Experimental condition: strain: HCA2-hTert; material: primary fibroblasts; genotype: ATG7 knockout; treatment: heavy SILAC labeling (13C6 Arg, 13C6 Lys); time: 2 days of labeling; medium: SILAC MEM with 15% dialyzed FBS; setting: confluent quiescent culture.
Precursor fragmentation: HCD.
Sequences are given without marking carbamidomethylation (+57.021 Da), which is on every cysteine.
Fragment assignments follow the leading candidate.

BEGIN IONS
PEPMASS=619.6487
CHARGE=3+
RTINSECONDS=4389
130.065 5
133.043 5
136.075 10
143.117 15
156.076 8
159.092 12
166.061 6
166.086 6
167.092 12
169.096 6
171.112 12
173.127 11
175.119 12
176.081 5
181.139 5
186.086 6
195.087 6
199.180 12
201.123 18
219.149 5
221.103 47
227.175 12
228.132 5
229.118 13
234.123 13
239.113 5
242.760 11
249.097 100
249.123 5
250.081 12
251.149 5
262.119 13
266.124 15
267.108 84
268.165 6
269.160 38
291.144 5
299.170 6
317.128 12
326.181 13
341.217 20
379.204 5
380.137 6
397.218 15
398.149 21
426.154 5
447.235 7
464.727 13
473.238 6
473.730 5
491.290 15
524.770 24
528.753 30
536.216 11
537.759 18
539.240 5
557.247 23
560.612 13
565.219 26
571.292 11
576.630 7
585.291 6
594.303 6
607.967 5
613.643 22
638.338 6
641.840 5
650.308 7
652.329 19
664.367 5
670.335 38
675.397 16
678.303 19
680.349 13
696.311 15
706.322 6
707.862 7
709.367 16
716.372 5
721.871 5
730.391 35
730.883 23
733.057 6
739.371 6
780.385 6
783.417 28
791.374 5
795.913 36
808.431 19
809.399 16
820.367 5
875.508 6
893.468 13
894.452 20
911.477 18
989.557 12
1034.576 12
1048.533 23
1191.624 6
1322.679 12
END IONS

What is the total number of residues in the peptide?
16 amino acid residues.

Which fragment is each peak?
b2-H2O 249.097
b2 267.108
y6 670.335
y2 269.160
y14^2+ 795.913
y13^2+ 730.391
b9-H2O^2+ 528.753
y7 783.417
b5-H2O 565.219
y9^2+ 524.770
y5 557.247
y9 1048.533
parent-H2O^3+ 613.643
b3 398.149
y8-NH3 894.452
b6-H2O 678.303
b9^2+ 537.759
y8 911.477
b7 809.399
internal HQ 266.124
b6 696.311
y4 397.218
y3 326.181
b8-H2O^2+ 464.727
internal MGQ 317.128
internal LL 227.175
internal GH-CO 167.092
internal LL-CO 199.180
y15^3+ 576.630
internal GQL 299.170
b3-H2O 380.137
b10^2+ 594.303
internal GQ 186.086
internal GH 195.087
b10-H2O^2+ 585.291
y2-H2O 251.149
b11-H2O^2+ 641.840
a2 239.113
immonium C(cam) 133.043
internal CAGH 426.154
b8^2+ 473.730

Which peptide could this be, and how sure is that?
{"EHMGQLLHQLLCAGHL": "secure"}